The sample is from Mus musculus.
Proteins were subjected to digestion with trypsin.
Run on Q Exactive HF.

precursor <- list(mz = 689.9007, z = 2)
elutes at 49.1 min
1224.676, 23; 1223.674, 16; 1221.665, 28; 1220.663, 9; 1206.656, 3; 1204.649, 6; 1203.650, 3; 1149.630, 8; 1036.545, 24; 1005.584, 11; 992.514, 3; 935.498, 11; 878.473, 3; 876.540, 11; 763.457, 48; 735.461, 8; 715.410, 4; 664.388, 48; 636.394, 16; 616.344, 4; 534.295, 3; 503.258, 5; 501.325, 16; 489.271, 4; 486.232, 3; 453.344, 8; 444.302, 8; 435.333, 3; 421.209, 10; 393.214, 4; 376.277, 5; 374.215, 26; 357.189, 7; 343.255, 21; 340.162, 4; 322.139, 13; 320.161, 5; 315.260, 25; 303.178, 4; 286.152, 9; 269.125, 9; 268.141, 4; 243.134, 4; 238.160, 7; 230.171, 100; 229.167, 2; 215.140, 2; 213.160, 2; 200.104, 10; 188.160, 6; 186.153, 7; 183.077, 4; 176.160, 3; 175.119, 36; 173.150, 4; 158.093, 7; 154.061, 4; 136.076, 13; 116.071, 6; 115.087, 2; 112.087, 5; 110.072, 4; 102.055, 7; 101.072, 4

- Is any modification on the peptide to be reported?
  Yes, it has a TMT 6/10/11-plex tag on the N-terminus.

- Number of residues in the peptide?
  Residue count: 10.

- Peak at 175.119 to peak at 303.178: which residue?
  They sit 128.059 apart, and that matches glutamine (Q) (residue mass 128.059).

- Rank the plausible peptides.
  (+229.16)-ITGYVIEAQR
Match confidence: confident, 99%
Lower-ranked matches: nothing close

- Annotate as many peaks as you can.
  tag ion at 230.171; b4+ at 664.388; b5+ at 763.457; y1+ at 175.119; y3+ at 374.215; a1+ at 315.260; y9+ at 1036.545; b1+ at 343.255; b3+ at 501.325; a4+ at 636.394; imm(Y) at 136.076; TGY internal at 322.139; b7+ at 1005.584; b6+ at 876.540; y8+ at 935.498; TGYV internal at 421.209; AQ internal at 200.104; y2-NH3+ at 286.152; b2+ at 444.302; a5+ at 735.461; y1-NH3+ at 158.093; imm(E) at 102.055; y3-NH3+ at 357.189; GYV internal at 320.161; y4+ at 503.258; imm(R-NH3) at 112.087; IE internal at 243.134; y6+ at 715.410; y5+ at 616.344; y2+ at 303.178; imm(Q) at 101.072; y7+ at 878.473; y4-NH3+ at 486.232; IE-CO internal at 215.140; VI internal at 213.160

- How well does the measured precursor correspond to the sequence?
  Expected m/z 689.8982; deviation +3.6 ppm.

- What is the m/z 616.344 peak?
  At m/z 616.344: y5+, corresponding to the last 5 residues (IEAQR), charge 1+.

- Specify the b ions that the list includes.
  b1, b2, b3, b4, b5, b6 and b7.